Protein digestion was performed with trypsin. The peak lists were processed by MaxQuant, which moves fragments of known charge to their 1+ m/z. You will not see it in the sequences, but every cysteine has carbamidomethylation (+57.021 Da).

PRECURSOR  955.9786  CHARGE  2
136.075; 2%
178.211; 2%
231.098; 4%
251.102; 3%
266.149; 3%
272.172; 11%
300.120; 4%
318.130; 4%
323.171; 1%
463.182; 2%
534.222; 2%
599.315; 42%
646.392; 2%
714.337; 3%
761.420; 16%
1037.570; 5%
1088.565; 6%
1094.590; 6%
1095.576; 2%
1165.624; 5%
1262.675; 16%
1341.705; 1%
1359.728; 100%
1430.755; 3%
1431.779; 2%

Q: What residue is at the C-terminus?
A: R (arginine).

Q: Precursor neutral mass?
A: 1909.943 Da = 2 × (m/z − 1.00728).

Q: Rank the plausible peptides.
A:
* TESYAPPAGPIIDPTEPR	very high

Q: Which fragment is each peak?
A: [(272.172, "y2"), (599.315, "y5"), (714.337, "y6"), (1037.570, "y9"), (1094.590, "y10"), (1165.624, "y11"), (1262.675, "y12"), (1359.728, "y13"), (1430.755, "y14"), (231.098, "b2"), (318.130, "b3"), (300.120, "b3-H2O"), (463.182, "b4-H2O"), (534.222, "b5-H2O"), (251.102, "int(SY)"), (266.149, "int(APP)"), (323.171, "int(PPAG)"), (136.075, "Imm-Y")]

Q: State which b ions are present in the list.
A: b2 and b3.